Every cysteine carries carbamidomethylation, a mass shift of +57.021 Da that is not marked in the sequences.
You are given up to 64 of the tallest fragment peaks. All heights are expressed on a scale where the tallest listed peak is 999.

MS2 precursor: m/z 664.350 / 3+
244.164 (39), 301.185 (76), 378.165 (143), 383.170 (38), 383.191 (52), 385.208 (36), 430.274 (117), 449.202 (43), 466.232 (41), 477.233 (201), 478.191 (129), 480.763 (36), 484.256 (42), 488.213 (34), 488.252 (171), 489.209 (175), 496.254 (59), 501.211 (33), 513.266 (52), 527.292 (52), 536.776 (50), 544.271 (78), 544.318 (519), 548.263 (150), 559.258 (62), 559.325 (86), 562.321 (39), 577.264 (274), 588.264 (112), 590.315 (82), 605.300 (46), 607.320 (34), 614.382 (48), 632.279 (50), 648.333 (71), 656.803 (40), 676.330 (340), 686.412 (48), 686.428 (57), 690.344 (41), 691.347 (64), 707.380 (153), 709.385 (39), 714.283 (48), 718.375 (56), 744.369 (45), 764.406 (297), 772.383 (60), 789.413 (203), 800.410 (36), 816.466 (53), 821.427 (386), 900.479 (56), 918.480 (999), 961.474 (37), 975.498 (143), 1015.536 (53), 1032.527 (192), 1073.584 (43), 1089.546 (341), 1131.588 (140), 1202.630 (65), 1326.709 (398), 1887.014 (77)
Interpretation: AQYDVVIIGGGPGGYNAAIR [0.99]
PTMs: none
Share of listed intensity explained: 66%
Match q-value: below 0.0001
Protein match: Dihydrolipoyl dehydrogenase (CCNA_00346, A0A0H3C3C8)
Protein's organism: Caulobacter vibrioides
Observed mass: 1990.028 Da
Ion assignments:
internal-YDV	378.165
y4	430.274
internal-YDVV	477.233
b4	478.191
y10++	488.252
internal-PGGYN	489.209
y5-NH3	527.292
y5	544.318
b5-H2O	559.258
b5	577.264
a6	648.333
b6	676.330
y6-NH3	690.344
y6	707.380
y7	764.406
b7-NH3	772.383
b7	789.413
y8	821.427
y9	918.480
y10	975.498
y11	1032.527
y12	1089.546
y13	1202.630

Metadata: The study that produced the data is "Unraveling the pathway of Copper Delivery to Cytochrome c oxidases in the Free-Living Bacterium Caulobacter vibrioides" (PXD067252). The origin of the sample is Caulobacter vibrioides NA1000. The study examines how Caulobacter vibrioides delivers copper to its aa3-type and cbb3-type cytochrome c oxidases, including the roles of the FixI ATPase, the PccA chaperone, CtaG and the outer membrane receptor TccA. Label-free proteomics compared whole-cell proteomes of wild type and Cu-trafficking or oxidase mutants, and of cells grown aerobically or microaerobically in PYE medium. Conditions of this sample: strain: NA1000; material: whole cells. Protein digestion was performed with trypsin. Note that the instrument was timsTOF Pro.